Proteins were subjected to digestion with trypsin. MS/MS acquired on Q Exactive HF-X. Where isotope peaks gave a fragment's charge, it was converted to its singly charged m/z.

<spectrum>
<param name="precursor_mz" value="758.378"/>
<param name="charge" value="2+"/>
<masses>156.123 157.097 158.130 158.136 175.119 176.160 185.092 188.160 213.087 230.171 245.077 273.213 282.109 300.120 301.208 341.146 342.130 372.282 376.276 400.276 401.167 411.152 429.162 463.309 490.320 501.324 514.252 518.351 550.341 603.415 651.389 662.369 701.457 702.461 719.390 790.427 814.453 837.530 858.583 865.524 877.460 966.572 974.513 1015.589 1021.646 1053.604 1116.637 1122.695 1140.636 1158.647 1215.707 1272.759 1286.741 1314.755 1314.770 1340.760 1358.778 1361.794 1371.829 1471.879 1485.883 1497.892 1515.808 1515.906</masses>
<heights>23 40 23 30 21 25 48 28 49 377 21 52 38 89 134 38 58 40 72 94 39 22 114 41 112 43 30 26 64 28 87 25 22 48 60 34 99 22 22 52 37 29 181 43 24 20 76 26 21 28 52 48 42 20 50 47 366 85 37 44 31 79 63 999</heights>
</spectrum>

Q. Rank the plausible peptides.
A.
- SPDELPSAGGDGGK[TMT6plex], probability 99%

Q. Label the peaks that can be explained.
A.
mz,ion
376.28,y1
490.32,y3
662.37,y5
719.39,y6
790.43,y7
877.46,y8
974.51,y9
185.09,b2
300.12,b3
429.16,b4
282.11,b3-H2O
411.15,b4-H2O
157.10,a2
401.17,a4
230.17,tag ion

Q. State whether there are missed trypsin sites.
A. Count: 0.